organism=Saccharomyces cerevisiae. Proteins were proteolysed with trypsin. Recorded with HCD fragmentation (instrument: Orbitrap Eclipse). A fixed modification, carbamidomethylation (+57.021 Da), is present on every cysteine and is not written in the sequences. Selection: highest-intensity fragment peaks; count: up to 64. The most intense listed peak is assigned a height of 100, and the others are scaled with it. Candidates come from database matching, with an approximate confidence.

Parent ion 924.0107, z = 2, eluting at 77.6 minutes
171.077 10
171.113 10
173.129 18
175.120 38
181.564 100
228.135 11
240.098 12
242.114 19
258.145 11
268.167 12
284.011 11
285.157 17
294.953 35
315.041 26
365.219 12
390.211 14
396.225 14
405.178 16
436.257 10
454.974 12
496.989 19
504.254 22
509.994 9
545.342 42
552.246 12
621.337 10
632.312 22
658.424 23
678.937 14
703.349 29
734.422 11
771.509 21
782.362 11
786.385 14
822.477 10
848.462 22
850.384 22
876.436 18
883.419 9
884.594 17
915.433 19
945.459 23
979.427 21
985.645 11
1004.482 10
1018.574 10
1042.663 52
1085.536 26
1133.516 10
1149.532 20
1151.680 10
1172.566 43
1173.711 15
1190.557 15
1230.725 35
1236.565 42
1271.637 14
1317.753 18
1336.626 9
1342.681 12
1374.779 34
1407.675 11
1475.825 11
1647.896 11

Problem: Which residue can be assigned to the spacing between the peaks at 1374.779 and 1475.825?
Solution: A difference of 101.046 is observed; it matches threonine (T), residue mass 101.048.

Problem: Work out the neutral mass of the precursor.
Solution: Computed: 1846.007 Da. Method: (m/z − 1.00728) × 2.

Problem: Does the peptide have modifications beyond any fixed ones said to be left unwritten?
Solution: Yes, list acetylation on K17.

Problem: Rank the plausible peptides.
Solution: SLGGGTGSGMGTLLISK(ac)IR (prob. 99%)

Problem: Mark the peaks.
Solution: 175.120 y1+, 545.342 y4+, 658.424 y5+, 771.509 y6+, 884.594 y7+, 985.645 y8+, 1042.663 y9+, 1173.711 y10+, 1230.725 y11+, 1317.753 y12+, 1374.779 y13+, 1475.825 y14+, 258.145 b3+, 173.129 a2+, 228.135 internal LGG, 285.157 internal LGGG